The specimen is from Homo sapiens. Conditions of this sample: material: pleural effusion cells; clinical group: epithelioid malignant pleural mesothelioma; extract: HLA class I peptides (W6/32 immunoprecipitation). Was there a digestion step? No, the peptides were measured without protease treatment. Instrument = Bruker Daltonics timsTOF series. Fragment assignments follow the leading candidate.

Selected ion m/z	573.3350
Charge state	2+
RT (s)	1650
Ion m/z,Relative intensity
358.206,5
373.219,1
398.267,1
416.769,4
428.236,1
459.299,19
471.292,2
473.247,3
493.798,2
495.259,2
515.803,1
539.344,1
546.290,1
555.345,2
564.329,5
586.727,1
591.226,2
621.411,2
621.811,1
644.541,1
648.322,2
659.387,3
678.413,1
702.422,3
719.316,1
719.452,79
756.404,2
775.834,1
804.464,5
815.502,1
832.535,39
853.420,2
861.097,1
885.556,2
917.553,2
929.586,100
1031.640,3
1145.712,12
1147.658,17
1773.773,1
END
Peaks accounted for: 929.586 (y8), 719.452 (y6), 832.535 (y7), 459.299 (y4), 358.206 (int. PLF), 564.329 (parent-H2O++), 416.769 (y7++), 702.422 (y6-NH3), 471.292 (int. PLFI), 398.267 (int. IGKV), 428.236 (b8-NH3++), 815.502 (y7-NH3)
Match: DTPLFIGKVR
Estimated confidence: 0.90
Intensity explained: 77%
Bond coverage: 4 of 9
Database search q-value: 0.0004
Species: Homo sapiens
Precursor neutral mass: 1144.655 Da
Residues the ladder does not order: D1-T2, F5-I6, G7-R10